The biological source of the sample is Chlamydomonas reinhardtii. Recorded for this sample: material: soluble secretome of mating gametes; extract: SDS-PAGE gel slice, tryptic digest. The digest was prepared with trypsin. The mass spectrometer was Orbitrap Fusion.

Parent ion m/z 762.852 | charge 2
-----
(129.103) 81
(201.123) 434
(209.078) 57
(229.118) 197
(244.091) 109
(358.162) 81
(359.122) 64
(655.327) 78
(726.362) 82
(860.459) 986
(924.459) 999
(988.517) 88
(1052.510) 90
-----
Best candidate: DLEDGAPTAAVM[+15.9949]YR, probability 90%
PTMs: oxidation on M12
Molecular formula: C64H101N17O24S
From protein: shikimate kinase (CHLRE_10g436350v5, A0A2K3DA77)
Protein positions: 268-281
Precursor neutral mass: 1523.689 Da
Stretches of unproven order: D1-L2, G5-A6, P7-T8, A10-R14
Fragment ions:
201.123 → a2+
229.118 → b2+
244.091 → int DGA
358.162 → b3+
655.327 → y5+
726.362 → y6+
860.459 → y8-CH4SO+
924.459 → y8+
988.517 → y10-CH4SO+
1052.510 → y10+